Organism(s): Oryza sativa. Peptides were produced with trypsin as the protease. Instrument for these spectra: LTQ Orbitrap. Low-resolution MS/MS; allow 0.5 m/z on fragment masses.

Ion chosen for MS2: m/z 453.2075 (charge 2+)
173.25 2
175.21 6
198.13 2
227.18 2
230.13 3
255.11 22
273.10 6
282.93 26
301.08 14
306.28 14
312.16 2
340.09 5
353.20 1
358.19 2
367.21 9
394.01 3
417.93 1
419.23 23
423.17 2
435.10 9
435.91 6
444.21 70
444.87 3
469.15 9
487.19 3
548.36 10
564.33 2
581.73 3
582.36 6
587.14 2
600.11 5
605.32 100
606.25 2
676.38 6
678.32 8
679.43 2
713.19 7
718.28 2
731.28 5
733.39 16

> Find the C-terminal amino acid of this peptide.
That is arginine (R).

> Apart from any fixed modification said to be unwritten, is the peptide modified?
No.

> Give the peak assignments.
y1 +R (175.21), y2 +M (306.28), y3 +L (419.23), y4 +E (548.36), y5 +G (605.32), y6 +A (676.38), y7 +G (733.39), y7++ (367.21), b3 +GDG (230.13), b4 +A (301.08), b5 +G (358.19), b6 +E (487.19), b8 +LM (731.28), b5-H2O (340.09), b6-H2O (469.15), b7-H2O (582.36), b8-H2O (713.19), a4 (273.10), parent-H2O++ (444.21), y5 M+1 (606.25)

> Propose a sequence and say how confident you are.
GDGAGELMR
Reliability: very high